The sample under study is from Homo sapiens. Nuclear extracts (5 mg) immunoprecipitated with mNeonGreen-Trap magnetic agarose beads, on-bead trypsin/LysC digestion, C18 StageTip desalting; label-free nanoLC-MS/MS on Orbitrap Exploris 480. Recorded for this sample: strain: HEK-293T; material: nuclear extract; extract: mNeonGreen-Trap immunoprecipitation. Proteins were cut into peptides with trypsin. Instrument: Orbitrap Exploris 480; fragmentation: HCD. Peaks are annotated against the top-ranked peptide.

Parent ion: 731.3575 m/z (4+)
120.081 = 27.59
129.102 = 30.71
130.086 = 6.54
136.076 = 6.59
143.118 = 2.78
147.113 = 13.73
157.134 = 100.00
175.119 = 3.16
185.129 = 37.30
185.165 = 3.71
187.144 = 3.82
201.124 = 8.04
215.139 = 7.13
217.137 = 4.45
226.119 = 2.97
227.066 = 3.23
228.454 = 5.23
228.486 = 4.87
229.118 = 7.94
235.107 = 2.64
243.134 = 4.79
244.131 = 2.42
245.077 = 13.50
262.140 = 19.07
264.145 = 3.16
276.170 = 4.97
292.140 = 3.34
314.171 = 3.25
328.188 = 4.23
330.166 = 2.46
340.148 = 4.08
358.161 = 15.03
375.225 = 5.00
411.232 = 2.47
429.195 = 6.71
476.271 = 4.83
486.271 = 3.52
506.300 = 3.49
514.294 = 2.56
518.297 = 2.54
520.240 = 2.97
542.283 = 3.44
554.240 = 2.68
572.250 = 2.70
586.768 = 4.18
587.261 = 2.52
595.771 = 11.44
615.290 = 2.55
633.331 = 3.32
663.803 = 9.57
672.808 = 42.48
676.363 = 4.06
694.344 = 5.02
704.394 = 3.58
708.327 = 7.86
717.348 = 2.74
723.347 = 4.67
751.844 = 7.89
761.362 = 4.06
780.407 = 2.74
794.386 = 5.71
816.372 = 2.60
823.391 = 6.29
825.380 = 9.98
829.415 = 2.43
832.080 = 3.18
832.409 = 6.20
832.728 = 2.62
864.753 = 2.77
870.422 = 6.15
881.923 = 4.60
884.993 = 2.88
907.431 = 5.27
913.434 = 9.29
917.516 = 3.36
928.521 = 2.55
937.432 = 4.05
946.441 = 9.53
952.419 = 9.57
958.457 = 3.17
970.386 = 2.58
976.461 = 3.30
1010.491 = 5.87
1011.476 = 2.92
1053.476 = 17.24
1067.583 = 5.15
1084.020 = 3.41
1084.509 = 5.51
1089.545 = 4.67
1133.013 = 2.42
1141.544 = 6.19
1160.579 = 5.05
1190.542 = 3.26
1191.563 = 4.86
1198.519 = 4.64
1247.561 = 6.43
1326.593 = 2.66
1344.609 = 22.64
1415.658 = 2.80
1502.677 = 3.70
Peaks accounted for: 120.081 immonium F, 129.102 y1-H2O, 130.086 y1-NH3, 147.113 y1, 157.134 a2, 185.129 b2, 187.144 int TI-CO, 201.124 int DL-CO, 215.139 int TI, 226.119 int APG, 227.066 int ED-H2O, 229.118 int DL, 235.107 int FS, 243.134 int LE, 244.131 y2-H2O, 245.077 int ED, 262.140 y2, 276.170 int FK, 292.140 int PGH, 314.171 b3, 328.188 int DLV, 330.166 int TID, 340.148 int LED-H2O, 358.161 int LED, 375.225 y3, 429.195 b4, 476.271 y4, 518.297 int FKEL, 520.240 int DFKE, 542.283 b5, 586.768 y10-H2O++, 587.261 y10-NH3++, 595.771 y10++, 663.803 y12-H2O++, 672.808 y12++, 694.344 y6, 708.327 y13++, 751.844 y14++, 761.362 y20+++, 794.386 y21+++, 823.391 y7, 825.380 y15++, 832.080 y22+++, 832.409 y22+++ M+1, 870.422 y23+++, 881.923 y16++, 913.434 y24+++, 937.432 y17-H2O++, 946.441 y17++, 952.419 y8, 1010.491 y18++, 1053.476 y9, 1084.020 y19++, 1133.013 y20-NH3++, 1141.544 y20++, 1160.579 b10, 1190.542 y10, 1247.561 y11, 1326.593 y12-H2O, 1344.609 y12, 1415.658 y13, 1502.677 y14
Peptide call: ALEDLVDFKELFSAPGHTEESMTIDK [99%]
Molecular formula: C129H200N30O45S | Monoisotopic mass: 2921.4005 Da | Error: +0.1 ppm | Share of listed intensity explained: 82% | Backbone bonds with an ion: 23 of 25 | Source protein: Proliferation marker protein Ki-67 (MKI67, P46013) | Position in protein: 2555-2580 | Organism: Homo sapiens